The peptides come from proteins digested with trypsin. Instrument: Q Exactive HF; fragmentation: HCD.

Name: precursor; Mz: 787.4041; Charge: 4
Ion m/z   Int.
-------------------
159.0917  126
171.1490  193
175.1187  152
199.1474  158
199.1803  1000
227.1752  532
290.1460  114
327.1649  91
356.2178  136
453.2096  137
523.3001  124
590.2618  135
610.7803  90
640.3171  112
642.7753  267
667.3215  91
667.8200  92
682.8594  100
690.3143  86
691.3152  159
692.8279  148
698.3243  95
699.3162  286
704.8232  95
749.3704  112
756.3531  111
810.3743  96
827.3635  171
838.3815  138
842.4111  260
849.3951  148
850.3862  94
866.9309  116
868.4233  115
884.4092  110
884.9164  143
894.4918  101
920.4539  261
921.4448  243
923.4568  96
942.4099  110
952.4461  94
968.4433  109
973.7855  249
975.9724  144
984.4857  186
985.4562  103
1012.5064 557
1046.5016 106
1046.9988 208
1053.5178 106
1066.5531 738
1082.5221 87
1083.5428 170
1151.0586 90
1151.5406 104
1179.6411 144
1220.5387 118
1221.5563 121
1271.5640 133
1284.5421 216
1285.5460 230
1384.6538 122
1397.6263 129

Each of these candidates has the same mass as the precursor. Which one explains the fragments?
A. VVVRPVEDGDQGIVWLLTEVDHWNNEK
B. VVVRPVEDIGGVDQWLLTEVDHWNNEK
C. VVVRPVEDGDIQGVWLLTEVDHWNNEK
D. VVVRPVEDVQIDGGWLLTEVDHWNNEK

C, VVVRPVEDGDIQGVWLLTEVDHWNNEK.

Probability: 0.99
Annotation: b10 1066.5531 | y15++ 920.4539 | y13++ 842.4111 | a2 171.1490 | y16++ 984.4857 | y6 827.3635 | b2 199.1474 | y11++ 692.8279 | y16-NH3++ 975.9724 | b11 1179.6411 | y10 1271.5640 | imm. W 159.0917 | y11 1384.6538 | y12++ 749.3704 | y7 942.4099 | b8 894.4918 | b13++ 682.8594 | y5 690.3143
Looks chimeric with: LLEM[Oxidation]NLMHAPQVADAILGNQMFTHYDR (4+, m/z 786.88): y1 175.1187 | b2 227.1752 | y2 290.1460 | b3 356.2178 | y3 453.2096 | y5 691.3152 | y6 838.3815